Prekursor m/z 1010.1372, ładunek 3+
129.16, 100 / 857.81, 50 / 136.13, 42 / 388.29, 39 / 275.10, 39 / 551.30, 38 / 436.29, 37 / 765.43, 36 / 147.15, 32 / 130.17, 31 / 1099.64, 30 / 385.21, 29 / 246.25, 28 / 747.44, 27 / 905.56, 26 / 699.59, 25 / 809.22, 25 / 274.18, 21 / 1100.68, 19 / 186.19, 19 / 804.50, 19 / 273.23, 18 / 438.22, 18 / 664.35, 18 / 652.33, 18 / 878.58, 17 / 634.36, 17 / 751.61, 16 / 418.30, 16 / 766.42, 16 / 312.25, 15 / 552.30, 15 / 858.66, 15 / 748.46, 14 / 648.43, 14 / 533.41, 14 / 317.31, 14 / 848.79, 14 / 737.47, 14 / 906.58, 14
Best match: SGKYDTIIC(cam)NYPN(deam)GDMVGHTGVMEAAVK (85%)
PTMs: carbamidomethylation on C9 and deamidation on N13 | Molecular formula: C129H202N34O44S3 | Monoisotopic mass: 3027.3776 Da | Precursor error: +4.0 ppm | Backbone bonds with an ion: 19 of 27 | Observed mass: 3027.390 Da | Order not fixed by the main ion series: S1-K3, N10-Y11, G14-V17, G18-H19, M23-E24
Interpreted peaks:
129.16	y1-H2O
136.13	imm. Y
147.15	y1
246.25	y2
273.23	b3
317.31	y3
388.29	y4
418.30	b4-H2O
436.29	b4
551.30	b5
552.30	b5 M+1
634.36	b6-H2O
648.43	y6
652.33	b6
664.35	y19³⁺
737.47	a7
747.44	y7
748.46	y7 M+1
751.61	y15²⁺
765.43	b7
766.42	b7 M+1
804.50	y8
809.22	y16²⁺
857.81	y17²⁺
878.58	b8
905.56	y9
906.58	y9 M+1
1099.64	y11
1100.68	y11 M+1

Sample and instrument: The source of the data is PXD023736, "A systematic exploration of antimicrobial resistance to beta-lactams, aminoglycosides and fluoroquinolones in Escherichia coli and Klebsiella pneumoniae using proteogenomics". organism=Escherichia coli. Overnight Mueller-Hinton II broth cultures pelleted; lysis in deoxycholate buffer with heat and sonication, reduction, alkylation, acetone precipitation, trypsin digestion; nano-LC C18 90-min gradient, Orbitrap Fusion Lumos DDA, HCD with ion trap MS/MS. Sample details: material: cell pellet; medium: Mueller-Hinton II broth; time: overnight culture. Digestion: trypsin. Peptides were fragmented with HCD and the spectra were recorded on Orbitrap Fusion Lumos. Low-resolution MS/MS; allow 0.5 m/z on fragment masses.